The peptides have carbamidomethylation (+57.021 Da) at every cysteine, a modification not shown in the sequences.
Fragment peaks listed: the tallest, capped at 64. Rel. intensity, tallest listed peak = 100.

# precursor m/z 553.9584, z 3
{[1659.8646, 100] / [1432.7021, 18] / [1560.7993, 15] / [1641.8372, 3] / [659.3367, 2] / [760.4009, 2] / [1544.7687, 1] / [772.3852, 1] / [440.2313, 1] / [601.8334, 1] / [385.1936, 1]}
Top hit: VKDDIESLHDK[hydroxyisobutyryl]FK
Estimated probability: 35%
Neutral mass: 1658.853 Da
Assignments:
1659.8646 precursor
1432.7021 y11
1560.7993 y12
659.3367 y10^2+
760.4009 y5
772.3852 y12-NH3^2+
601.8334 y9^2+
385.1936 b7-H2O^2+

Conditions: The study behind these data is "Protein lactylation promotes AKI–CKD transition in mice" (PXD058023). Source species: Mus musculus. Sample conditions: material: kidney. Digested with trypsin. MS/MS acquired on timsTOF Pro. Fragments with a clear isotope pattern were recalculated as singly charged ions.